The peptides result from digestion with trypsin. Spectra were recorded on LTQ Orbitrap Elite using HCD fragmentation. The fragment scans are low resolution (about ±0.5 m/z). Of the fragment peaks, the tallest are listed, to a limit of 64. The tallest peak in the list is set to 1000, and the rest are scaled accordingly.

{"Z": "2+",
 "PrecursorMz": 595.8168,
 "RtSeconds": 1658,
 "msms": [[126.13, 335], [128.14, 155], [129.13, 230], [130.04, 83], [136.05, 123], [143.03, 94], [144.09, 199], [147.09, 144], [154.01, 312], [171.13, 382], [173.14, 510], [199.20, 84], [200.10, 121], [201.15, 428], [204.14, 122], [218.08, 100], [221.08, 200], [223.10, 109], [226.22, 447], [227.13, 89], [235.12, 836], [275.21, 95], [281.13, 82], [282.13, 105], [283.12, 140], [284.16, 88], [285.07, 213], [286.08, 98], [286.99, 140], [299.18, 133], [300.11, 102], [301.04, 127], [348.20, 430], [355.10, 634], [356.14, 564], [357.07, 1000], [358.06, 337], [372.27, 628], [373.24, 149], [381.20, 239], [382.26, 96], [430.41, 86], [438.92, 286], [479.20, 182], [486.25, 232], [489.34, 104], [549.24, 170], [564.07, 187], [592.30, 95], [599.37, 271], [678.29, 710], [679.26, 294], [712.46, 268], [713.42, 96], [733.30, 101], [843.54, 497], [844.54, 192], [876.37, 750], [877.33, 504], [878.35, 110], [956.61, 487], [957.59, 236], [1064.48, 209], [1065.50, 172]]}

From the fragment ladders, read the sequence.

A neutral mass of 1189.619 Da follows from the precursor at m/z 595.8168 with charge 2+.

With water plus a proton (19.018) as the starting point, the y ladder from the C-terminus reads:
y1 147.09: +128.07 = K/Q
y2 275.21: +128.12 = K/Q
y3 372.27: +97.06 = P
y4 486.25: +113.98 = N
y5 599.37: +113.12 = L/I
y6 712.46: +113.09 = L/I
y7 843.54: +131.08 = M
y8 956.61: +113.07 = L/I
Last y ion to whole peptide (MH+): 234.02 = a stretch that the mass alone does not identify

b ions, from the N-terminus, starting at a proton (1.007):
b(n) 235.12: +234.11 = a stretch that the mass alone does not identify
b(n) 348.20: +113.08 = L/I
b(n) 479.20: +131.00 = M
b(n) 592.30: +113.10 = L/I

Reading, N- to C-terminus: [234.11]LMLLNP(K/Q)(K/Q) (unresolved stretches are given as masses). Mass does not tell L from I, so L stands for either.

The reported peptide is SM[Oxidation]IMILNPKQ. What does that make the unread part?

The gap of 234.11 is SM[Oxidation], calculated 234.067.
Whole peptide: calculated 1189.620 Da, measured 1189.619.

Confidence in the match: confident
Explained peaks: {"147.09": "y1", "275.21": "y2", "372.27": "y3", "486.25": "y4", "599.37": "y5", "712.46": "y6", "357.07": "y6 2+", "843.54": "y7", "956.61": "y8", "235.12": "b2", "348.20": "b3", "479.20": "b4", "592.30": "b5", "129.13": "y1-H2O", "373.24": "y3 M+1", "713.42": "y6 M+1", "844.54": "y7 M+1", "957.59": "y8 M+1"}